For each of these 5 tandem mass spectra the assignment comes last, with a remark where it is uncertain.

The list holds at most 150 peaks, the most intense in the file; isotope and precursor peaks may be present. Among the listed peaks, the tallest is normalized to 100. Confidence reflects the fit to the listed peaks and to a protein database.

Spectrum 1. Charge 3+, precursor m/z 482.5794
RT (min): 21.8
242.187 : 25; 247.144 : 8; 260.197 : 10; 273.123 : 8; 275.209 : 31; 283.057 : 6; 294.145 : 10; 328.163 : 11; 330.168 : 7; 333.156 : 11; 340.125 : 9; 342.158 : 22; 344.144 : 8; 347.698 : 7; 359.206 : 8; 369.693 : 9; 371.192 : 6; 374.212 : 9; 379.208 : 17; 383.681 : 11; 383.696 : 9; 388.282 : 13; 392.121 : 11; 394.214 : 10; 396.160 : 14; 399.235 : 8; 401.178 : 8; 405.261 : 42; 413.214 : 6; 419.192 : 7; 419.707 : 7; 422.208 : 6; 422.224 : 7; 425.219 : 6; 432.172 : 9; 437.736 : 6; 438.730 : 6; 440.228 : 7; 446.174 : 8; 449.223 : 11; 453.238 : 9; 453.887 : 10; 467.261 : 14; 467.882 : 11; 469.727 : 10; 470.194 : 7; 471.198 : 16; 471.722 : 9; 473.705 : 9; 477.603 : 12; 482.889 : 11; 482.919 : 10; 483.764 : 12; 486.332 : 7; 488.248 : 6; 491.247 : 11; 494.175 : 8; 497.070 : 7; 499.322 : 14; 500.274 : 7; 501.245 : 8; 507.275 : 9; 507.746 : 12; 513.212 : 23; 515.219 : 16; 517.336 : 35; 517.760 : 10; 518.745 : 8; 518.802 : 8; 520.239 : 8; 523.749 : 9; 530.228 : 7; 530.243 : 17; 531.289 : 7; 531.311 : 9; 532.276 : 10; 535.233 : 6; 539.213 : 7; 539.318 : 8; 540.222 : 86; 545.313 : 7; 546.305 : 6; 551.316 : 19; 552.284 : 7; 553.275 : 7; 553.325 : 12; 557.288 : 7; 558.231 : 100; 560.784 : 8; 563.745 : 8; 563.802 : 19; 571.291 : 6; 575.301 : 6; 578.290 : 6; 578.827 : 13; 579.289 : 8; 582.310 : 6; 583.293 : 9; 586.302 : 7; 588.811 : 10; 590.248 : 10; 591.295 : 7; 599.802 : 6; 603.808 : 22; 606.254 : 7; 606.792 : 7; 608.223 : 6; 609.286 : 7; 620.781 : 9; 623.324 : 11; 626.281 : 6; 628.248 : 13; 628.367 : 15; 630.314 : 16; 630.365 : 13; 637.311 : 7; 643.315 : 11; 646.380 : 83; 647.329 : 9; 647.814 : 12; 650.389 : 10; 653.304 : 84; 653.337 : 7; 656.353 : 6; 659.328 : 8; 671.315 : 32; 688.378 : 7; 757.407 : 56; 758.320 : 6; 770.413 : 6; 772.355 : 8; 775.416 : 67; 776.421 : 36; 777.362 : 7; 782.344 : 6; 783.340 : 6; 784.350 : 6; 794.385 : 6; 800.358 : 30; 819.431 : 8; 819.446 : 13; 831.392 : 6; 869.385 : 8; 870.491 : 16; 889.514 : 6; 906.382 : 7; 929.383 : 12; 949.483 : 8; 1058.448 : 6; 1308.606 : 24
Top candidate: [Carbamidomethyl]-HFESLEEELKK
Probability: 0.45
Lower-ranked matches: H[Carbamidomethyl]FESLEEELKK [0.25]
The site of the modification is ambiguous.
Neutral mass: 1444.716 Da
Assignments for the first candidate: b4 (558.23) | b4-18 (540.22) | b5-18 (653.30) | y5 (646.38) | y6 (775.42) | y6-18 (757.41) | y6 iso1 (776.42) | y4 (517.34) | b5 (671.32) | y2 (275.21) | b6 (800.36) | internal LK (242.19) | b2 (342.16) | y6-18^2+ (379.21) | b3 (471.20) | y7-18 (870.49) | y5-18 (628.37) | y4-18 (499.32) | internal EELK (500.27) | internal ESL (330.17) | b8 (1058.45) | b6-18 (782.34)

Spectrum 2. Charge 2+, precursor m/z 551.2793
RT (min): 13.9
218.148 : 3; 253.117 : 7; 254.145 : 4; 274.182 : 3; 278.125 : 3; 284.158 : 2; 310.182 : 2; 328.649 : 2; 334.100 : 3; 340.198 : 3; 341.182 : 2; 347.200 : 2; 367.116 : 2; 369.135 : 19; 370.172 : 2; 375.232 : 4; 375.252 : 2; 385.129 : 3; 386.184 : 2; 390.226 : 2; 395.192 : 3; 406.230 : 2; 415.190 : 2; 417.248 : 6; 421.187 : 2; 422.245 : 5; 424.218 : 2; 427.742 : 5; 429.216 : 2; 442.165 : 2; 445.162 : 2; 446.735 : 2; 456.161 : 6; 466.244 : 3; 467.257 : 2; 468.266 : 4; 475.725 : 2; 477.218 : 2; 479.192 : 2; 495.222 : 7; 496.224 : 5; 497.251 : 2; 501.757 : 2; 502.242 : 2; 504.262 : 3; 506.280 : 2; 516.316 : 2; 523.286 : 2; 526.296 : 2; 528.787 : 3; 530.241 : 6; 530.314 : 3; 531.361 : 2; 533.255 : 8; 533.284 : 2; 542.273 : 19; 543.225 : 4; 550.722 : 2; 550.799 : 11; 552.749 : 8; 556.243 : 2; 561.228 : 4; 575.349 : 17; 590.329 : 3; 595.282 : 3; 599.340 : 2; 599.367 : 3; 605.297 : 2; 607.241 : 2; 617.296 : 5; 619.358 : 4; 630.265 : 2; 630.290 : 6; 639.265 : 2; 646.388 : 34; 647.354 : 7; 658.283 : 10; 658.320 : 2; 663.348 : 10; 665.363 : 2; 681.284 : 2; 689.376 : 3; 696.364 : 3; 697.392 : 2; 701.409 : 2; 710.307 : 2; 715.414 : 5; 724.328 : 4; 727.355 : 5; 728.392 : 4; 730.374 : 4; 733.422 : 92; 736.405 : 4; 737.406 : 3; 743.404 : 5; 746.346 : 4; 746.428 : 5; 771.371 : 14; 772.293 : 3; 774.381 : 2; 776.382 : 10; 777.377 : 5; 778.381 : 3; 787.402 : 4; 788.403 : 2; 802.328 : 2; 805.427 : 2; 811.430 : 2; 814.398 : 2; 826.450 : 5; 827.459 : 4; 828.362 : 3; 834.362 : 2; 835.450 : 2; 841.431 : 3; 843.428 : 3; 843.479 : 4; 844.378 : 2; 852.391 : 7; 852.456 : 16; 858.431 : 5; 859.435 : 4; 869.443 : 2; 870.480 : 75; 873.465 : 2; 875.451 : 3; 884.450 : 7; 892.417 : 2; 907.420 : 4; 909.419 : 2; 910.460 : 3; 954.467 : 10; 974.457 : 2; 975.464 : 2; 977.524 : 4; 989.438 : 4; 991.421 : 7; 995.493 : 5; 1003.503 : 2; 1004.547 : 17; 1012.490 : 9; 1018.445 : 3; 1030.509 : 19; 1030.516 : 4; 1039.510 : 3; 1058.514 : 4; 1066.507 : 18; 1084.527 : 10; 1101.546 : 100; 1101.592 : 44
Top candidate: AC[Carbamidomethyl]HSASLTVR
Probability: 0.99
Lower-ranked matches: none close
Modifications: carbamidomethylation on C2
Chemical formula: C44H76N16O15S
Mass error: +4.0 ppm
Species: Mus musculus
Neutral mass: 1100.544 Da
Stretches of unproven order: S6-L7, V9-R10
Assignments: precursor (1101.55) | y7 (733.42) | y8 (870.48) | y6 (646.39) | precursor-18^2+ (542.27) | b3 (369.14) | y9 (1030.51) | y5 (575.35) | y8-18 (852.46) | y9-18 (1012.49) | b4 (456.16) | y7-18 (715.41) | y3 (375.23) | internal C[Carbamidomethyl]HS (385.13) | b8 (828.36) | y2 (274.18) | b9-18 (909.42) | internal C[Carbamidomethyl]HS-18 (367.12)

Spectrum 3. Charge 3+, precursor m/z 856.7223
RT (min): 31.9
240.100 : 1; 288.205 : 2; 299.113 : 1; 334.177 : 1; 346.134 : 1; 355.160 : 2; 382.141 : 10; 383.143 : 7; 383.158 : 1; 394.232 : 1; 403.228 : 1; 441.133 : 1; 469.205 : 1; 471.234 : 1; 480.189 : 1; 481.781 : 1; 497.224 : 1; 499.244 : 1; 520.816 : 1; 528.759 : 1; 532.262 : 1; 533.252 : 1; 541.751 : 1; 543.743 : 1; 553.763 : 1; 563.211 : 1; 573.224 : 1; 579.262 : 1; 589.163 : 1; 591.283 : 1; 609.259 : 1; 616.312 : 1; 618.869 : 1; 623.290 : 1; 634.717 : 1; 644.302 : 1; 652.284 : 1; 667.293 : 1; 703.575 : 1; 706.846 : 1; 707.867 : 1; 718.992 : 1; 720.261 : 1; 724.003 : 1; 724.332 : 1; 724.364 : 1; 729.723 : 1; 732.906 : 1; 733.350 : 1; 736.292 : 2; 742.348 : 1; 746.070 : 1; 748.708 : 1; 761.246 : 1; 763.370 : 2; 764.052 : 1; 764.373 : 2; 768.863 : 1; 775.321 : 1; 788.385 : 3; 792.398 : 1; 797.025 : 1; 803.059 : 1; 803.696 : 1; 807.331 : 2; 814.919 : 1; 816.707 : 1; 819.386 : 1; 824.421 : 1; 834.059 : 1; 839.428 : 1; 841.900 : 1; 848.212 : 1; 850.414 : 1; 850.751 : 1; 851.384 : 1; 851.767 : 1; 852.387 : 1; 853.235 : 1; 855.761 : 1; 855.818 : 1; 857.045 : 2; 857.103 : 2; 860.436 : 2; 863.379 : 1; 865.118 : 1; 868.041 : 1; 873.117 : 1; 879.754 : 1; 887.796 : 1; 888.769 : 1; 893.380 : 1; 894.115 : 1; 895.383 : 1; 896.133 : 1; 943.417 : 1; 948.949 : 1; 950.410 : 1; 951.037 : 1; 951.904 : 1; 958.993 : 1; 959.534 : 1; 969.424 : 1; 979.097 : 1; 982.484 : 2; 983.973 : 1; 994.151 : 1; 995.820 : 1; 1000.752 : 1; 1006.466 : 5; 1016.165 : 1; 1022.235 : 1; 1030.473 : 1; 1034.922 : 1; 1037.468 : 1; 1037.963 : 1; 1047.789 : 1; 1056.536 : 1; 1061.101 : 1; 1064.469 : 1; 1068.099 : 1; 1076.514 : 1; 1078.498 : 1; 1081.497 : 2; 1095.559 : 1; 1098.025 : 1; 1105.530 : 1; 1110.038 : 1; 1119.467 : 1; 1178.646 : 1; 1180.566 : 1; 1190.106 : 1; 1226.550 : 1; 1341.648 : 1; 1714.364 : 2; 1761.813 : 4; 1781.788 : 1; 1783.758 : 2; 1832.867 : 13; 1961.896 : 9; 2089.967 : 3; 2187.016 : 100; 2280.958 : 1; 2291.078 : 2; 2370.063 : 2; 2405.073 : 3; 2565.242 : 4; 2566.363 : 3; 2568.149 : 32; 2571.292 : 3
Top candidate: YW[Dioxidation]PQEAGEYAVHVLC[Carbamidomethyl]NSEDIR
Probability: 0.90
Lower-ranked matches: none close
Modifications: dioxidation on W2 and carbamidomethylation on C15
Chemical formula: C112H162N30O38S
Mass error: +2.5 ppm
Species: Mus musculus
Neutral mass: 2567.145 Da
Stretches of unproven order: G7-E8, A10-H12, N16-E18, I20-R21
Assignments: y19 (2187.02) | precursor (2568.15) | y16 (1832.87) | b2 (382.14) | y17 (1961.90) | y8 (1006.47) | y15 (1761.81) | y20 (2405.07) | y18 (2089.97) | y13^2+ (788.39) | y2 (288.21) | b5 (736.29) | b6 (807.33) | internal PQE (355.16) | b19 (2280.96) | internal YAV (334.18) | y6 (733.35) | y7 (893.38) | y12^2+ (706.85) | y9 (1105.53) | internal YAVH (471.23) | y3 (403.23)

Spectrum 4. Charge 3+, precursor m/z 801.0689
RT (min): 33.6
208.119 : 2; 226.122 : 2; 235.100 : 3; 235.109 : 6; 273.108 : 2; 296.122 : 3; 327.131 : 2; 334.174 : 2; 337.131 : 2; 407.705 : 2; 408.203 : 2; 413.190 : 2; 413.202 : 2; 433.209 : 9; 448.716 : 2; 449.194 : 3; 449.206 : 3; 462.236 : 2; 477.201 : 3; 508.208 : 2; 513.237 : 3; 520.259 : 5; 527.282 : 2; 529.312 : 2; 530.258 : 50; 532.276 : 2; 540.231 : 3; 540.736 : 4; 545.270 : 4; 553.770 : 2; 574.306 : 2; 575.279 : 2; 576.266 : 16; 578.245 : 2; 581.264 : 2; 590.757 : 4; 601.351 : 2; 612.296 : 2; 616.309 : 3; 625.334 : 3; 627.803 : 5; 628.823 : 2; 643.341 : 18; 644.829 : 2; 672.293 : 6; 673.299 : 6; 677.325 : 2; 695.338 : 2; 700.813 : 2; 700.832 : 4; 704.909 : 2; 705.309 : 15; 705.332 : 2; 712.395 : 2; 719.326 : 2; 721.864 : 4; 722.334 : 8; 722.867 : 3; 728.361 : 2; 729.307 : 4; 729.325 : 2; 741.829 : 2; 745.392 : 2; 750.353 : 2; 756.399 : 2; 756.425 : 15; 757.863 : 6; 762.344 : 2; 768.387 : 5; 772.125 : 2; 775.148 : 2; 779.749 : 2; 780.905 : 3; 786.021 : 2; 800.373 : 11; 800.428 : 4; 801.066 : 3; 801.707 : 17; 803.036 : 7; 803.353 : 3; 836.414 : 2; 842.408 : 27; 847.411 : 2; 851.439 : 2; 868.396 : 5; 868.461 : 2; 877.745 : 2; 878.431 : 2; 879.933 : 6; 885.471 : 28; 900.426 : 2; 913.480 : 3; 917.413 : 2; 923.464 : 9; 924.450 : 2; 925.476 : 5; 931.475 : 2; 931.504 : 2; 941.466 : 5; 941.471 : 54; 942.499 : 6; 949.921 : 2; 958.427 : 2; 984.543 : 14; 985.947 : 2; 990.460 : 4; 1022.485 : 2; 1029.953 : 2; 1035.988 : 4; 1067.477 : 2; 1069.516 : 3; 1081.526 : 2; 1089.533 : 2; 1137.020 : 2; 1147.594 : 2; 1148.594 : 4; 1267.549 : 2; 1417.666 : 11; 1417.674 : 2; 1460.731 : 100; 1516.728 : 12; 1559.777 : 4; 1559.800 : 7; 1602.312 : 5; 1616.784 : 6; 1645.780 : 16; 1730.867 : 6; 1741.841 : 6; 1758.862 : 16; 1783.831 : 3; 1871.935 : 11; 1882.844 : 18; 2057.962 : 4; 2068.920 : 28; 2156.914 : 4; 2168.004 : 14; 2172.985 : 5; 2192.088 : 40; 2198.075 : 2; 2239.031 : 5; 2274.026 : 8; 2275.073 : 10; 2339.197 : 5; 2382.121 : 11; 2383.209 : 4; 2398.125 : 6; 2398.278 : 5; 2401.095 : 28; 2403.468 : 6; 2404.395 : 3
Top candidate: N[Deamidated]NKGEQGLVPTDYVEILPNDGK
Probability: 0.60
Lower-ranked matches: NN[Deamidated]KGEQGLVPTDYVEILPNDGK [0.35]
The site of the modification is ambiguous.
Species: Mus musculus
Neutral mass: 2400.185 Da
Assignments for the first candidate: y13 (1460.73) | b9 (941.47) | y5 (530.26) | y8 (885.47) | b8 (842.41) | y6 (643.34) | b16 (1758.86) | internal PTDYV (576.27) | b15 (1645.78) | y7 (756.43) | internal PTDYVE (705.31) | y9 (984.54) | b14 (1516.73) | b17 (1871.94) | b13 (1417.67) | b9-18 (923.46) | y4 (433.21) | y14 (1559.80) | b16^2+ (879.93) | a16 (1730.87) | b6 (672.29) | b16-17 (1741.84) | b12^2+ (627.80) | y13-18^2+ (721.86) | b7 (729.31) | b13-17^2+ (700.83) | a9 (913.48) | internal PTDY (477.20) | y5-17 (513.24) | precursor^3+ (801.07) | y6-18 (625.33) | internal VPTD (413.20) | b20 (2198.08) | b9-17 (924.45) | y10 (1147.59) | b8-17^2+ (413.19) | b14-17^2+ (750.35) | y10^2+ (574.31) | internal PND (327.13) | b9-18^2+ (462.24)

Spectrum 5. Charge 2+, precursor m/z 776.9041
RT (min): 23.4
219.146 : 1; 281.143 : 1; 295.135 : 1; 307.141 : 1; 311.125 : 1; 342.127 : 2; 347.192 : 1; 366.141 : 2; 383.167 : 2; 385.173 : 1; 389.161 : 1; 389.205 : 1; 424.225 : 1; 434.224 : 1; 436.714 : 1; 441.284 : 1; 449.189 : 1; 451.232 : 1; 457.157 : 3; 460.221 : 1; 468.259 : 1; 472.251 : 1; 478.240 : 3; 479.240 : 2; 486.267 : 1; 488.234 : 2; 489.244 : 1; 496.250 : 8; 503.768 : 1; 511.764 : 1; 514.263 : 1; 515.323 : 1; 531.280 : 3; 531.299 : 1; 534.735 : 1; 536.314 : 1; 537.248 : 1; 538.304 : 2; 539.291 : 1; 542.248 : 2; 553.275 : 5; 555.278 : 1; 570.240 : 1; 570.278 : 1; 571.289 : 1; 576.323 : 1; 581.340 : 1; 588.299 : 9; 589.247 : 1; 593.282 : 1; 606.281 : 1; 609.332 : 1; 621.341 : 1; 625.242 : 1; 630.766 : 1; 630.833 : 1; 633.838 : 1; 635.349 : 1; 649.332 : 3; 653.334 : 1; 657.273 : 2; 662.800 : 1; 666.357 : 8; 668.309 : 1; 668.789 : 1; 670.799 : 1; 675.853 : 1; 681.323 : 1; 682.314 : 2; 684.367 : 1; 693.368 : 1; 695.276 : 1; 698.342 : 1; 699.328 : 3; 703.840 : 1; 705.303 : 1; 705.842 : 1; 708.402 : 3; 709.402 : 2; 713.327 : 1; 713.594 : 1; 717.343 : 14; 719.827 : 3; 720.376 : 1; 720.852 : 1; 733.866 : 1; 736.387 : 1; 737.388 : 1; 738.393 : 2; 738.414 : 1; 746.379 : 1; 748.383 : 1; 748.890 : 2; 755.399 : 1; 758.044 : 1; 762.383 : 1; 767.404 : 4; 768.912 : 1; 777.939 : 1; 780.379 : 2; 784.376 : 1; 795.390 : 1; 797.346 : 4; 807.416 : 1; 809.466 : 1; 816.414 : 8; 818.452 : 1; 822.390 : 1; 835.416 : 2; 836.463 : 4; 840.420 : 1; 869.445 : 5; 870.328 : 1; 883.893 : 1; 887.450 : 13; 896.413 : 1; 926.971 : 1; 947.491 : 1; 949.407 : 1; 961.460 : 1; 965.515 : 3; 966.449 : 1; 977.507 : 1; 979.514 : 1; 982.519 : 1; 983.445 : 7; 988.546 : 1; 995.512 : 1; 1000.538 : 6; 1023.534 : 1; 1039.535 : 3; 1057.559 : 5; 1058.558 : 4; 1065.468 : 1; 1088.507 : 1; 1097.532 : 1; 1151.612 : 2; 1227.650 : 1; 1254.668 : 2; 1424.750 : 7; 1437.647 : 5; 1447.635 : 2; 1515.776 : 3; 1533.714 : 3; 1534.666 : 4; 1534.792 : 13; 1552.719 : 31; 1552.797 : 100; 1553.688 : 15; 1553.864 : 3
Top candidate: GAGT[Dehydrated]GGLGLAVEGPSEAK
Probability: 0.75
Lower-ranked matches: none close
Neutral mass: 1551.794 Da
Assignments: precursor (1552.80) | y7 (717.34) | y9 (887.45) | y6 (588.30) | b7 (496.25) | y8 (816.41) | b9 (666.36) | y16 (1424.75) | y10 (1000.54) | y11 (1057.56) | y9-18 (869.45) | b8 (553.28) | b11 (836.46) | y11 iso1 (1058.56) | y5 (531.28) | b7-18 (478.24) | y7-18 (699.33) | b12 (965.52) | y11-18 (1039.54) | b6 (383.17) | b7-18 iso1 (479.24) | a10 (709.40) | a7 (468.26) | b10 (737.39) | y13 (1227.65) | y14-18^2+ (633.84) | y15^2+ (684.37) | y10-18 (982.52) | y5-17 (514.26) | internal PSEA (385.17) | y3 (347.19) | y4 (434.22) | y17^2+ (748.38) | b12-18 (947.49) | y15-17^2+ (675.85) | b11-18 (818.45)

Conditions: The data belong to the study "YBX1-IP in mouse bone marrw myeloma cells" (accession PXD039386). Derived from Mus musculus. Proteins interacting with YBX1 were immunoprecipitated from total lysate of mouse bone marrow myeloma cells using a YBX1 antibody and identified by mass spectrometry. Cell lysis, YBX1 immunoprecipitation, SDS-PAGE, in-gel reduction (DTT), alkylation (iodoacetamide) and trypsin digestion, peptide extraction with acetonitrile/formic acid; LC-MS/MS on Q Exactive HF. Conditions of this sample: material: bone marrow myeloma cells; treatment: immunoprecipitation with anti-YBX1 antibody; extract: YBX1 immunoprecipitate, in-gel trypsin digest. Proteolysis was carried out with trypsin. The instrument in this experiment was Q Exactive HF; ions were fragmented by CID.